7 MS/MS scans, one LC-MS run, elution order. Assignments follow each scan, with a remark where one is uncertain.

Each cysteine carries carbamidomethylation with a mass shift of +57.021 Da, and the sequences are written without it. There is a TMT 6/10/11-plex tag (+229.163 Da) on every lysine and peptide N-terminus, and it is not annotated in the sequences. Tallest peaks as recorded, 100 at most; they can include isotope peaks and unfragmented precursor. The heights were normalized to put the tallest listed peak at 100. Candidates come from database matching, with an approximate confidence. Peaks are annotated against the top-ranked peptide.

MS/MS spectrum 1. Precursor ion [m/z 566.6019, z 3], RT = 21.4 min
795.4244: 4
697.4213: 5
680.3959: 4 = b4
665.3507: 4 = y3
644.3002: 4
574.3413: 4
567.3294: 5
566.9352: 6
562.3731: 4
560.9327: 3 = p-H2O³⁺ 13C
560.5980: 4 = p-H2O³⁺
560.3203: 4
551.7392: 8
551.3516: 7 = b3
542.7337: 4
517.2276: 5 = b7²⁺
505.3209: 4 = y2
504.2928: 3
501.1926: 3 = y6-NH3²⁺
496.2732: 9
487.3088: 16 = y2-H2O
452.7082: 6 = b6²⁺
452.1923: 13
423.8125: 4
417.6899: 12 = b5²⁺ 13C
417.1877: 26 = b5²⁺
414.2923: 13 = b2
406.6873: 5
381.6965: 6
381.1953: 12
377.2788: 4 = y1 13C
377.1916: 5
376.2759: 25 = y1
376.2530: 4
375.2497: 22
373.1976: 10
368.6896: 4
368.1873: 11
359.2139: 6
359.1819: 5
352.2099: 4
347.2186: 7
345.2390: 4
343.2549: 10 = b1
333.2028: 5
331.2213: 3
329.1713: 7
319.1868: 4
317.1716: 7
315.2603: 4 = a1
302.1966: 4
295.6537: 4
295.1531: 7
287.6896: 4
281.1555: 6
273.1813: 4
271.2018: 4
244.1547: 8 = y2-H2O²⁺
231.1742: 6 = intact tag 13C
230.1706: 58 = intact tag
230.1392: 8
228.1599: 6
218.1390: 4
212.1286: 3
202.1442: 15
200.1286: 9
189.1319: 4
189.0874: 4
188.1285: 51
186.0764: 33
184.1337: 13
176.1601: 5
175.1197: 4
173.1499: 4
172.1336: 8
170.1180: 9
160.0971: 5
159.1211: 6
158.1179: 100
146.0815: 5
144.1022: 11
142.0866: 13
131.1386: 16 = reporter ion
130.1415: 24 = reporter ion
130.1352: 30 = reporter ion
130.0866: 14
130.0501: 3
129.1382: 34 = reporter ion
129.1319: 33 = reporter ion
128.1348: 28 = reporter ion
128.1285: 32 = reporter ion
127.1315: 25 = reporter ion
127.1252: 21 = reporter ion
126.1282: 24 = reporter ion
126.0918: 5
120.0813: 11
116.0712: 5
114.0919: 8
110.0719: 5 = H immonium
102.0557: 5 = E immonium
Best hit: LAHEDAECEK, carrying a calcium ion in place of two protons (+37.947 Da) at an undetermined site
Estimated probability: 90%
Could also be: n/a

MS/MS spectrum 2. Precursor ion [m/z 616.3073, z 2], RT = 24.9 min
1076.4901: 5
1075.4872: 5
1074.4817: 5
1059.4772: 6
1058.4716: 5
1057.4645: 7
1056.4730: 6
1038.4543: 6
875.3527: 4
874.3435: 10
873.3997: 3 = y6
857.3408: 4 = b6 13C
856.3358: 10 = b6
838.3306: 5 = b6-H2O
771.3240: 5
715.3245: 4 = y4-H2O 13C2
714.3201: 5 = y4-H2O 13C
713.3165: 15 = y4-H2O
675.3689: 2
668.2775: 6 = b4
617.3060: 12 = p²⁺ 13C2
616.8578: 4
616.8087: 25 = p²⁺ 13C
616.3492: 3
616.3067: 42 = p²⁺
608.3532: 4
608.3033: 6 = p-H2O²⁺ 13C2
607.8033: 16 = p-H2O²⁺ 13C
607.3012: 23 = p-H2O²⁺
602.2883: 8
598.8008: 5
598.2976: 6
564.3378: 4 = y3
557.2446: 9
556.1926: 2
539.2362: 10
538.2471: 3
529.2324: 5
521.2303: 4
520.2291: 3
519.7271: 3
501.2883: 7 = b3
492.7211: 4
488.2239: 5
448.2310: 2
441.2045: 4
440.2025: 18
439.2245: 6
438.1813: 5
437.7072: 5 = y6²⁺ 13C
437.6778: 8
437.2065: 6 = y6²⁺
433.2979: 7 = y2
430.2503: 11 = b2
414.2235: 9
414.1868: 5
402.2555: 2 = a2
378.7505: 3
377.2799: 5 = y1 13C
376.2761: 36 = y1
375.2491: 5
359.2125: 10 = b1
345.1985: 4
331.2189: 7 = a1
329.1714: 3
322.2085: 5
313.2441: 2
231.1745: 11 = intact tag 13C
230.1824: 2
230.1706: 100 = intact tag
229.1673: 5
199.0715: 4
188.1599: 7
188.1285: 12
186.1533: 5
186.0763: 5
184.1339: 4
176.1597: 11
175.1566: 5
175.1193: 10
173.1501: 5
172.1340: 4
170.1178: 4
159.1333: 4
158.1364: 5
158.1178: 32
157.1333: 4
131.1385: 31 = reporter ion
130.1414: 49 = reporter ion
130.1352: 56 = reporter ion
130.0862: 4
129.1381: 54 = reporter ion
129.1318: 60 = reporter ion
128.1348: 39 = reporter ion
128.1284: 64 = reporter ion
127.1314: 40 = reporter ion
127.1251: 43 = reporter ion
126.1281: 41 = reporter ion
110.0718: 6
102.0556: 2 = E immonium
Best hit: EAAEMGK + a calcium ion in place of two protons (+37.947 Da) (site open)
Estimated probability: 90%
Could also be: n/a

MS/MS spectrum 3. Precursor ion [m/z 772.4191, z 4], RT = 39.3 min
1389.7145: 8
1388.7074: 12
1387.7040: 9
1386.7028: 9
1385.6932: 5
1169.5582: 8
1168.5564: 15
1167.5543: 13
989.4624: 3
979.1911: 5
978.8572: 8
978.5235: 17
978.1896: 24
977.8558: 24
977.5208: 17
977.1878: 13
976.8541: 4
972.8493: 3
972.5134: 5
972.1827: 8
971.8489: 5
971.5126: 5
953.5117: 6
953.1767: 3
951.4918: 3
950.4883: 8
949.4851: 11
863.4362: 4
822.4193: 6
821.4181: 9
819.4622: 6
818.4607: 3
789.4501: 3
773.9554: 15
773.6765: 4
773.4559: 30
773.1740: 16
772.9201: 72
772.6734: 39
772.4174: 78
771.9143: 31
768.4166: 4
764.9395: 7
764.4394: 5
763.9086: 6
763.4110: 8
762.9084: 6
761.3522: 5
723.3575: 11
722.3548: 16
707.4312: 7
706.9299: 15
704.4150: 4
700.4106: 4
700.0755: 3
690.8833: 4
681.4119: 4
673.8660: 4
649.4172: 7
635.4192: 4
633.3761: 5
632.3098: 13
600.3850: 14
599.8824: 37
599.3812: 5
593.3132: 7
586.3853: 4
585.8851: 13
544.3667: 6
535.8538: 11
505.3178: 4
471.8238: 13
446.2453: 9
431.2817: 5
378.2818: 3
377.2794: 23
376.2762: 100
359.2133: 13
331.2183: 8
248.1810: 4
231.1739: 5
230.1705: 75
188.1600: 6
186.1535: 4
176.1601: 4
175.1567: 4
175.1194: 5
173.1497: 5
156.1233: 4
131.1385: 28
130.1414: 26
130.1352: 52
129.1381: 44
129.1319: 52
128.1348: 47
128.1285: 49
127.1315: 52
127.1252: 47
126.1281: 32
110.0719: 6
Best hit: unknown

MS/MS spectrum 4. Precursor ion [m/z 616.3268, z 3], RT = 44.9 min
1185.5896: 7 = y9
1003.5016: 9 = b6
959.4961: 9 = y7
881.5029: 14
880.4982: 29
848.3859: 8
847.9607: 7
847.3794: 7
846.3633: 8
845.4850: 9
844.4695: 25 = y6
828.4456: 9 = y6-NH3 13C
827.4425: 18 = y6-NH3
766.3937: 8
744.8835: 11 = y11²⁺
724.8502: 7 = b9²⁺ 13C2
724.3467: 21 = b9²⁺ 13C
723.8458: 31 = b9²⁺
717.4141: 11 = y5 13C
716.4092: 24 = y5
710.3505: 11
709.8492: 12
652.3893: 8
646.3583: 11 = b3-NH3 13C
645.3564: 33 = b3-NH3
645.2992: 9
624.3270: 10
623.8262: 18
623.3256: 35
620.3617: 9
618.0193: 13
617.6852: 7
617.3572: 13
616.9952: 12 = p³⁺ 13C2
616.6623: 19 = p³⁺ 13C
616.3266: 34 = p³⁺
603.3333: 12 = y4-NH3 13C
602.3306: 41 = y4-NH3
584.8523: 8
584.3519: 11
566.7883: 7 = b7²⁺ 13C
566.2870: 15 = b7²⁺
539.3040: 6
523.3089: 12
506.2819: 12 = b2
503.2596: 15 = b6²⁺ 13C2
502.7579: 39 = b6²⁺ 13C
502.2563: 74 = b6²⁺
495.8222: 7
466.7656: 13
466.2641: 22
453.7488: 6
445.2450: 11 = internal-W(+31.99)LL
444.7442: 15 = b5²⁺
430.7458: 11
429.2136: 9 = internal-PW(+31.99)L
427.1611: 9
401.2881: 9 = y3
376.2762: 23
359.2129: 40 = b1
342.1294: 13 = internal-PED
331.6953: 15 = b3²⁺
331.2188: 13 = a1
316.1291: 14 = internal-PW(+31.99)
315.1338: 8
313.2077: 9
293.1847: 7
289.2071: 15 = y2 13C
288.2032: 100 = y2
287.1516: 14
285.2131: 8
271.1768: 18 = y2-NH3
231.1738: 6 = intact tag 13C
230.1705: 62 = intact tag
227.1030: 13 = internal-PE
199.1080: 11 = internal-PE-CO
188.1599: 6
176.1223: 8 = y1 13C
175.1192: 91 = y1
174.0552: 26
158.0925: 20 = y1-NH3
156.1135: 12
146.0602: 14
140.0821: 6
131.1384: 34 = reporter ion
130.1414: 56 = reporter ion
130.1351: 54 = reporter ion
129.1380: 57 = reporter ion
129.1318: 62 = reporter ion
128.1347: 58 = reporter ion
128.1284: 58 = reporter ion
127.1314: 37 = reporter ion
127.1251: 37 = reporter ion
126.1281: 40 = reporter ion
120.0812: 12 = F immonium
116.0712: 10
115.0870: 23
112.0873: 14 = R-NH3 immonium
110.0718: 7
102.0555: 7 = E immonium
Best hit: EFRPEDQPW(+31.99)LLR
Estimated probability: 90%
Could also be: n/a
Error: +0.5 ppm | Matched intensity: 75% | Backbone bonds with an ion: 9 of 11 | Residues whose order the peaks leave open: P4-E5, P8-W9

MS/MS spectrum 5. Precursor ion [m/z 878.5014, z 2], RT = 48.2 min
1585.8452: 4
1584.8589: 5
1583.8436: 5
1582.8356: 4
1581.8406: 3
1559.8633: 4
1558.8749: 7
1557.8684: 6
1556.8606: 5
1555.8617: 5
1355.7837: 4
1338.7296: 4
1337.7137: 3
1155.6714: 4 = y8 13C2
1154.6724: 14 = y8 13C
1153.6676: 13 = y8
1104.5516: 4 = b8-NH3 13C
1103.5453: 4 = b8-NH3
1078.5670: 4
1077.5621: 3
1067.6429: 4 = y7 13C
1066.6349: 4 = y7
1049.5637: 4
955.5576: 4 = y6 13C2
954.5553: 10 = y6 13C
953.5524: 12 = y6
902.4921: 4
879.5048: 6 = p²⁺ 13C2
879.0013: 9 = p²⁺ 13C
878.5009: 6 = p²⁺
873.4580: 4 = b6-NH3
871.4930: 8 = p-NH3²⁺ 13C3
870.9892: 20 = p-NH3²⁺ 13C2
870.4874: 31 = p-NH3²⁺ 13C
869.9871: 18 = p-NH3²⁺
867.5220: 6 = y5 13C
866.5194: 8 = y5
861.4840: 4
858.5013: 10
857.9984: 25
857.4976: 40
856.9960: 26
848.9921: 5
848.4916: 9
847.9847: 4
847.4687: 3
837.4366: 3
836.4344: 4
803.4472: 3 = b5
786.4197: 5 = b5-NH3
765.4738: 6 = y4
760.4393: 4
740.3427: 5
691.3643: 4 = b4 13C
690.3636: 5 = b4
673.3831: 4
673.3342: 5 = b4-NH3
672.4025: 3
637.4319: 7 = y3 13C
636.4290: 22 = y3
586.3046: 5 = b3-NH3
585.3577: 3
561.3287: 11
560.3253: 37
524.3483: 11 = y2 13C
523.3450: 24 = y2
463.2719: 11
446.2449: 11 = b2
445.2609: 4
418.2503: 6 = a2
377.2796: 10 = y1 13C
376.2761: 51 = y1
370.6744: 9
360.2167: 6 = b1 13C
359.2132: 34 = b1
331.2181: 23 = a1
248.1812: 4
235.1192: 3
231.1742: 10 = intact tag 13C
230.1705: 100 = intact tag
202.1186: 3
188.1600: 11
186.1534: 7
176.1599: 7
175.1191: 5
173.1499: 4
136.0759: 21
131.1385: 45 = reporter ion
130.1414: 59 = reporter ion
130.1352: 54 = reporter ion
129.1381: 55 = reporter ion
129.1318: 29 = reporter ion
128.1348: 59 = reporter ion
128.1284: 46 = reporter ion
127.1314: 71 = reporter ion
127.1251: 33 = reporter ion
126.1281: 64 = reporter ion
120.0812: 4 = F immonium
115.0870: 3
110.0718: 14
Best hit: ESR(+0.98)SLSTELFK
Estimated probability: 45%
Could also be: ESR(+0.98)SLSTEIFK - 45%

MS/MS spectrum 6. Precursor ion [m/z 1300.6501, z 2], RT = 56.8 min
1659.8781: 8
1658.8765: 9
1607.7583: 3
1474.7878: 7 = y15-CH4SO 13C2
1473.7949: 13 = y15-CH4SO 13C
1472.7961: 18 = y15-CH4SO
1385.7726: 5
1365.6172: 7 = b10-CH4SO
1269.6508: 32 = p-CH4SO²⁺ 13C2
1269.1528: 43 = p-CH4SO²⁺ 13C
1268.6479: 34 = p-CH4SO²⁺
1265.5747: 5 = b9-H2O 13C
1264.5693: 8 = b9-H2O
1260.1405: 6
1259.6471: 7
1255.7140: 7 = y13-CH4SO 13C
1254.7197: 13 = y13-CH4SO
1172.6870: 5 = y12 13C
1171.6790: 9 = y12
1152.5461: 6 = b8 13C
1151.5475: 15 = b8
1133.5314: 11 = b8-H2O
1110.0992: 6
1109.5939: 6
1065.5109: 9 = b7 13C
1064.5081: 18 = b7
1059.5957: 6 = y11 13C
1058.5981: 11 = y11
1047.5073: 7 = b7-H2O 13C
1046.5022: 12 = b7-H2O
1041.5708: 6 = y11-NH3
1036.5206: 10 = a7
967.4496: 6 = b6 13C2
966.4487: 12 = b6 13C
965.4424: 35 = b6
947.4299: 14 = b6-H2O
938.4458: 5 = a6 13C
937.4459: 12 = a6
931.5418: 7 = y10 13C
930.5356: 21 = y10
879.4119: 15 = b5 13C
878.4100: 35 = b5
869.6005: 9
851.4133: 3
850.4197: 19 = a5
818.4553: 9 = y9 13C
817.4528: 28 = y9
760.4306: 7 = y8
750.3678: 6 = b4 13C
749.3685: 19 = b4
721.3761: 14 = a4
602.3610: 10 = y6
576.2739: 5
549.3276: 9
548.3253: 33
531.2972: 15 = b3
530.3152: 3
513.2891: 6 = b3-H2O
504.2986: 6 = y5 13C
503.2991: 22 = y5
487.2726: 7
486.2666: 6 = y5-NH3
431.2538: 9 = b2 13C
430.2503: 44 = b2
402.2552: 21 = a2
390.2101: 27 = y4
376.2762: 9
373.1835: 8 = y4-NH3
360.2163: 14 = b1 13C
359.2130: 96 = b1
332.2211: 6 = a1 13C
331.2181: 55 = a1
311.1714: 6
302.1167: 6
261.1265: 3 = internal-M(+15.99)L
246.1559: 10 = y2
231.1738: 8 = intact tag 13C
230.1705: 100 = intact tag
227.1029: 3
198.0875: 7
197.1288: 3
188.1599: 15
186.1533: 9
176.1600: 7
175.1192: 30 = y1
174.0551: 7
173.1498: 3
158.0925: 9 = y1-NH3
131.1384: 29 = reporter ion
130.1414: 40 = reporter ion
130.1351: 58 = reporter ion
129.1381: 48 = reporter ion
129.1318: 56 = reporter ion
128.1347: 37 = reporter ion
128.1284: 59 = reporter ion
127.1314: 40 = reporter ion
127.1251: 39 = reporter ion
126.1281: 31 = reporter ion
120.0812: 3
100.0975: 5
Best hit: EATW(+31.99)ESVSMM(+15.99)LQLGGTVIGSAR
Estimated probability: 90%
Could also be: n/a
Error: +1.2 ppm | Matched intensity: 88% | Backbone bonds with an ion: 18 of 21 | Residues whose order the peaks leave open: M9-M10, G15-T16, G19-S20

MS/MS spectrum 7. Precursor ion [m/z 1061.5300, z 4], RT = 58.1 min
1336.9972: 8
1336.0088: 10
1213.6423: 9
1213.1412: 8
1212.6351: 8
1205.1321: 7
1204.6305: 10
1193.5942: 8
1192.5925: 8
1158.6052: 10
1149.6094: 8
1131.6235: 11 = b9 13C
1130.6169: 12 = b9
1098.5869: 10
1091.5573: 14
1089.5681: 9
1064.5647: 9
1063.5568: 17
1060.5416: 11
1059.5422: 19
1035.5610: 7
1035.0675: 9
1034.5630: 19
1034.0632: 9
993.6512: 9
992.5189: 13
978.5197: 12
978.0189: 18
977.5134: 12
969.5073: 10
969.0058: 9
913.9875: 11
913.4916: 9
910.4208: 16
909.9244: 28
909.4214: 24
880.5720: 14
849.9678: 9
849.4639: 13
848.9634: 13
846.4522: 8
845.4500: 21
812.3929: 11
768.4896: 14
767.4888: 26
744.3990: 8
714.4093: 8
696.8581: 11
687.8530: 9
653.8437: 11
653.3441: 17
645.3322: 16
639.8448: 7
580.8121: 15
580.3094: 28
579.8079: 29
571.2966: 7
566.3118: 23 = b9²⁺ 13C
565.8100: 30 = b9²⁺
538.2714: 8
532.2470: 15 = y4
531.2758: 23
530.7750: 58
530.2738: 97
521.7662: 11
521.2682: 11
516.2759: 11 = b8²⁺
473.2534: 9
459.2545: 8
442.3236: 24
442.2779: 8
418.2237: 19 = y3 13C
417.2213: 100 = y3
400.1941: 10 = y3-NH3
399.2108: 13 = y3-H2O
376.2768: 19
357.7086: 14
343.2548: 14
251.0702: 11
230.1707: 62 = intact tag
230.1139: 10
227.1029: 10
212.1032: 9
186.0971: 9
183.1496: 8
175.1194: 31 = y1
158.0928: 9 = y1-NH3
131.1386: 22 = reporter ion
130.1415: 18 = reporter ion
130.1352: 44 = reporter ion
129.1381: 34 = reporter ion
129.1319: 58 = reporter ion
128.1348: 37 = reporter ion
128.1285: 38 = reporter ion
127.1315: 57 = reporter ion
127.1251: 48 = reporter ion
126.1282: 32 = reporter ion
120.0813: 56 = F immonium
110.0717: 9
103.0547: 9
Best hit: RIEGGSSN(+0.98)VFSM(+15.99)FEQTQIQEFKEAFTIMDQNR
Estimated probability: 30%
Could also be: n/a

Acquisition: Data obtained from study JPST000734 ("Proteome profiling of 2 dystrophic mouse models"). Sample species: Mus musculus. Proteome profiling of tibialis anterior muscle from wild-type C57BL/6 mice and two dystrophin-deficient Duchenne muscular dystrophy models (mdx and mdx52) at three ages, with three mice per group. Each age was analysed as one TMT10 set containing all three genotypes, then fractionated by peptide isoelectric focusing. Conditions of this sample: strain: C57BL/6 background; material: tibialis anterior muscle; health: mixed: healthy and Duchenne muscular dystrophy models; time: 16 weeks of age; multiplexed genotypes: wild type, mdx, mdx52 (3 mice each); fraction: IEF fraction 47. Protein digestion was performed with trypsin. Tandem mass spectra were obtained on Q Exactive by means of HCD fragmentation.